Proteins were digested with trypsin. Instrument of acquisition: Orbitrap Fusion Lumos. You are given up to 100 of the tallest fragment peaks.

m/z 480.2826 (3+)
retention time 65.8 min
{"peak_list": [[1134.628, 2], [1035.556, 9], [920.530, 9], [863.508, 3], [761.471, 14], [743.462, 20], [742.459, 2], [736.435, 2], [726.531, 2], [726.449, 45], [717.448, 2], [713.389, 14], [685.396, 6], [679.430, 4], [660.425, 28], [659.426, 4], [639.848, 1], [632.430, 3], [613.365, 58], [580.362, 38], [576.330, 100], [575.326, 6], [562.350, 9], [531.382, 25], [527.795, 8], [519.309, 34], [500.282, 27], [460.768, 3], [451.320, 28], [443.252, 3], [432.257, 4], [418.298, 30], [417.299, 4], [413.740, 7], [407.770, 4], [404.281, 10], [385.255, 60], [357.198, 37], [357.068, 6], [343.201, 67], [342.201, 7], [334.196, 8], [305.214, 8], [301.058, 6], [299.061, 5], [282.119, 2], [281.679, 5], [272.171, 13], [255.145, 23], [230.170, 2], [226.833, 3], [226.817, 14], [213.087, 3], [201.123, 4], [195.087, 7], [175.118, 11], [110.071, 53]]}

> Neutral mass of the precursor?
The calculation (m/z − 1.00728) × 3 returns 1437.826 Da.

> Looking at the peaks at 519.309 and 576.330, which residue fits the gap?
The gap equals 57.021 and corresponds to glycine (G), which has a residue mass of 57.021.

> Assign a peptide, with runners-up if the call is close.
(+304.21)-VDGHLLDLPR
Confidence in the match: almost certain, 99%

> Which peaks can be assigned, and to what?
  175.118 y1 +R
  272.171 y2 +P
  385.255 y3 +L
  500.282 y4 +D
  613.365 y5 +L
  726.449 y6 +L
  863.508 y7 +H
  432.257 y7²⁺
  920.530 y8 +G
  460.768 y8²⁺
  1035.556 y9 +D
  404.281 b1 +(+304.21)-V
  519.309 b2 +D
  576.330 b3 +G
  713.389 b4 +H
  357.198 b4²⁺
  413.740 b5²⁺ +L
  527.795 b7²⁺ +LD
  255.145 y2-NH3
  575.326 b8-H2O²⁺
  685.396 a4
  195.087 int GH
  342.201 int LLD
  110.071 imm H
  305.214 tag ion